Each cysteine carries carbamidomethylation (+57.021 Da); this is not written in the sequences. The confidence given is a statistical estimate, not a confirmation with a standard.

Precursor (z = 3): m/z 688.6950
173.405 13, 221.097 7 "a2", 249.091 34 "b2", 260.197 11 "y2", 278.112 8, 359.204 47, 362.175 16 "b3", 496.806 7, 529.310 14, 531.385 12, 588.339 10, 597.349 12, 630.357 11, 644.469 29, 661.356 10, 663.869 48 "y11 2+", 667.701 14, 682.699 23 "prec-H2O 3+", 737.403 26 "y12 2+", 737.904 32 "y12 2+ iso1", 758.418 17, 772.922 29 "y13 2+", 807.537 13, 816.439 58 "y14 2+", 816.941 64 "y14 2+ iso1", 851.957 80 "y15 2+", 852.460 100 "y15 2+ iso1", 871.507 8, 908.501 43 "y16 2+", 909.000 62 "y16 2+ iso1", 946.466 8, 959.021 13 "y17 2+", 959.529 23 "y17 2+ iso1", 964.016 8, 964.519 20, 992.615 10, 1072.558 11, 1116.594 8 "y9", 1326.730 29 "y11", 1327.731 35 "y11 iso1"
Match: M[+15.9949]TLASAFPLEEELRAEIK (firm, 99%)
Chemical formula: C91H150N22O30S; Mass error: +1.1 ppm; Cleavages seen: 9 of 17; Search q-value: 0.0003; Neutral mass: 2063.063 Da

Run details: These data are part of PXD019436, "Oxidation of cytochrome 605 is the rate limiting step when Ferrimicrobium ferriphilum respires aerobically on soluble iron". Organism(s): Ferrimicrobium acidiphilum DSM 19497. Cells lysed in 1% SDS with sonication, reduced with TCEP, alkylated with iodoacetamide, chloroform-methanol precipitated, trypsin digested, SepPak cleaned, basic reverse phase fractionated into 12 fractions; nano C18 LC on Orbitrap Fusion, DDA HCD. Sample conditions: strain: DSM 19497; material: cells. Enzymatic digestion was performed using trypsin. Fragmentation was carried out by HCD, with Orbitrap Fusion as the instrument.